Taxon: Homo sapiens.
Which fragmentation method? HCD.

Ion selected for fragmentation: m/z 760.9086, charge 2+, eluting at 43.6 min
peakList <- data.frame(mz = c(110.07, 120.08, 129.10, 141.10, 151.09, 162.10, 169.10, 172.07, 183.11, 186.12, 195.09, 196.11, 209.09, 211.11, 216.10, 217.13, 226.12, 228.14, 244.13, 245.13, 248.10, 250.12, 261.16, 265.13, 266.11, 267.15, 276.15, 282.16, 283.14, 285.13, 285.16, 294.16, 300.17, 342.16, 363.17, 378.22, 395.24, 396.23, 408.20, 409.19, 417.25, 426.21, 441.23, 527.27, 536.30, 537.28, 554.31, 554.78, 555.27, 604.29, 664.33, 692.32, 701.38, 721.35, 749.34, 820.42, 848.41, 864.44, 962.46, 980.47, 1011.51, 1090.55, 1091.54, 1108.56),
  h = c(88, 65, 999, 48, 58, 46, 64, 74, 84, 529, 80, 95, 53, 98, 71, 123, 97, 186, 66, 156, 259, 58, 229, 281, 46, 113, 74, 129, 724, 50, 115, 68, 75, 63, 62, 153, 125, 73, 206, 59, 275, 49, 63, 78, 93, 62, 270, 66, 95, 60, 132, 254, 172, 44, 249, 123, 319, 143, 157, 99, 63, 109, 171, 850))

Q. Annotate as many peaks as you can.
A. [(261.16, "y2 +NK"), (417.25, "y4 +GV"), (554.31, "y5 +H"), (701.38, "y6 +F"), (864.44, "y7 +Y"), (1011.51, "y8 +F"), (1108.56, "y9 +P"), (554.78, "y9++"), (228.14, "b2 +IN"), (129.10, "y1-H2O"), (244.13, "y2-NH3"), (537.28, "y5-NH3"), (1091.54, "y9-NH3"), (211.11, "b2-NH3"), (267.15, "b3-H2O"), (395.24, "b4-H2O"), (396.23, "b4-NH3"), (294.16, "internal HGV"), (300.17, "internal NGK"), (342.16, "internal FHG"), (408.20, "internal PFY"), (441.23, "internal FHGV"), (692.32, "internal PFYFH"), (749.34, "internal PFYFHG"), (110.07, "imm. H"), (120.08, "imm. F")]

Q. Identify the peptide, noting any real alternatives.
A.
#1 INGKPFYFHGVNK, probability 99%

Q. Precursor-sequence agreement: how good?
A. The calculated m/z is 760.9041, so the error is +6.0 ppm.

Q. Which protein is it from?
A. Beta-glucuronidase (GUSB, P08236), residues 338 to 350.